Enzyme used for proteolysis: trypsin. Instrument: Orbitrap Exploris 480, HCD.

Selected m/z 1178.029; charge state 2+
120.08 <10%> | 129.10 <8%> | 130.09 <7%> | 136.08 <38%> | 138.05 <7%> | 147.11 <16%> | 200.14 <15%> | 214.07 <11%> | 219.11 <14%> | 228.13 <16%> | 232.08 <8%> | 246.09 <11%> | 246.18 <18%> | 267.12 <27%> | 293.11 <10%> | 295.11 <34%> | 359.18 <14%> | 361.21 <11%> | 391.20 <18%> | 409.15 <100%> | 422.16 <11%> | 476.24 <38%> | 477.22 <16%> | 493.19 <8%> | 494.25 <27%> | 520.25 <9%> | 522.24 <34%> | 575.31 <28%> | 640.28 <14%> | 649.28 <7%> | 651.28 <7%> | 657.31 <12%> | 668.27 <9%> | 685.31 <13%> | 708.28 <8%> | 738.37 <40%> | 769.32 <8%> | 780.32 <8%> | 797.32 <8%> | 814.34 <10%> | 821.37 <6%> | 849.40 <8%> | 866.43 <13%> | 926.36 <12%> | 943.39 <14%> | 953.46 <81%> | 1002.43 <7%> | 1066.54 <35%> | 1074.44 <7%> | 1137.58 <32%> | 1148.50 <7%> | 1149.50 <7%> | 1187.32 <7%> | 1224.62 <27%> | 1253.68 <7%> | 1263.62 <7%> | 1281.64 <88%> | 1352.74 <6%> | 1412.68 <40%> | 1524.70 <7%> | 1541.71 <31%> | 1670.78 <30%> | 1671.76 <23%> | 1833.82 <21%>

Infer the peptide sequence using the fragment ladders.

With m/z 1178.029 and charge 2+, the precursor has a neutral mass of 2354.043 Da.

y series, read from the C-terminus, starting from water plus a proton (19.018):
y1 147.11: +128.09 = K
y2 246.18: +99.07 = V
y3 361.21: +115.03 = D
y4 476.24: +115.03 = D
y5 575.31: +99.07 = V
y6 738.37: +163.06 = Y
y7 866.43: +128.06 = Q
y8 953.46: +87.03 = S
y9 1066.54: +113.08 = L/I
y10 1137.58: +71.04 = A
y11 1224.62: +87.04 = S
y12 1281.64: +57.02 = G
y13 1412.68: +131.04 = M
y14 1541.71: +129.03 = E
y16 1833.82: +292.11 = possibly E + Y (order not shown)
Final y -> MH+: 521.23 = an unread stretch

b fragments, read from the N-terminus, starting with one proton (1.007):
b2 295.11: +294.10 = possibly F + M(+15.99), or M + Y (order not shown)
b3 409.15: +114.04 = N
b4 522.24: +113.09 = L/I
b5 685.31: +163.07 = Y
b6 814.34: +129.03 = E
b7 943.39: +129.05 = E
b8 1074.44: +131.05 = M

From these steps alone: {294.10}NLYEEMGSALSQYVDDVK. L stands for leucine or isoleucine, which have the same mass.

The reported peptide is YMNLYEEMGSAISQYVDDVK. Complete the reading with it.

294.10: YM, 294.104 by calculation
Whole peptide: calculated 2354.045 Da, measured 2354.043.

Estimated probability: 0.99
Peaks accounted for: 129.10 = y1-H2O | 130.09 = y1-NH3 | 136.08 = Imm-Y | 147.11 = y1 | 200.14 = int. NL-CO | 228.13 = int. NL | 246.09 = int. MN | 246.18 = y2 | 267.12 = a2 | 293.11 = int. YE | 295.11 = b2 | 359.18 = int. MNL | 361.21 = y3 | 391.20 = int. NLY | 409.15 = b3 | 422.16 = int. YEE | 476.24 = y4 | 494.25 = a4 | 522.24 = b4 | 575.31 = y5 | 657.31 = a5 | 668.27 = b5-NH3 | 685.31 = b5 | 738.37 = y6 | 797.32 = b6-NH3 | 814.34 = b6 | 849.40 = y7-NH3 | 866.43 = y7 | 926.36 = b7-NH3 | 943.39 = b7 | 953.46 = y8 | 1066.54 = y9 | 1074.44 = b8 | 1137.58 = y10 | 1224.62 = y11 | 1263.62 = y12-H2O | 1281.64 = y12 | 1412.68 = y13 | 1524.70 = y14-NH3 | 1541.71 = y14 | 1670.78 = y15 | 1833.82 = y16